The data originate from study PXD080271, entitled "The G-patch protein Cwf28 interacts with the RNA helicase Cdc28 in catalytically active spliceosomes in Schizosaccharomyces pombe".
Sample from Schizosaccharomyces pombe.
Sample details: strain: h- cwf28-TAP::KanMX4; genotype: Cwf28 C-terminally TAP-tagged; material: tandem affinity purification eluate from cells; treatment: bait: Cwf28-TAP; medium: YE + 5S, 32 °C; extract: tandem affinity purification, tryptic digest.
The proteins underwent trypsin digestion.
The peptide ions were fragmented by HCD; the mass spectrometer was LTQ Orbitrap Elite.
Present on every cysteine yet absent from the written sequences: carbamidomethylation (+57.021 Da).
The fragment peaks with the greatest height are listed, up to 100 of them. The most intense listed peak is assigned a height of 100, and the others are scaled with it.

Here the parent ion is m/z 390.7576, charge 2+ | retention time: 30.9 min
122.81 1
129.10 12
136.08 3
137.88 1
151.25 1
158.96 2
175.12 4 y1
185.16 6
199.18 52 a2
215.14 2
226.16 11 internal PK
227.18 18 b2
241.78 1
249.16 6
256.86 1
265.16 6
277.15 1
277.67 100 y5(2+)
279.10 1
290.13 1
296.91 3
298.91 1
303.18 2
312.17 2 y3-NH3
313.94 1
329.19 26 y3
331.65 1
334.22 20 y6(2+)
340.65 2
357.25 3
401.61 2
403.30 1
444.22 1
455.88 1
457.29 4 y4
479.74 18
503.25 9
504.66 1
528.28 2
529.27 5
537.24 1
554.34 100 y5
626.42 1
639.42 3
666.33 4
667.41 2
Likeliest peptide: ILPKPGR
Confidence in the match: high, 99%
Elemental formula: C36H65N11O8; Monoisotopic mass: 779.5018 Da; Cleavages seen: 5 of 6; From protein: Small ribosomal subunit protein eS7 (rps7, Q10101); Location: 100-106; Organism: Schizosaccharomyces pombe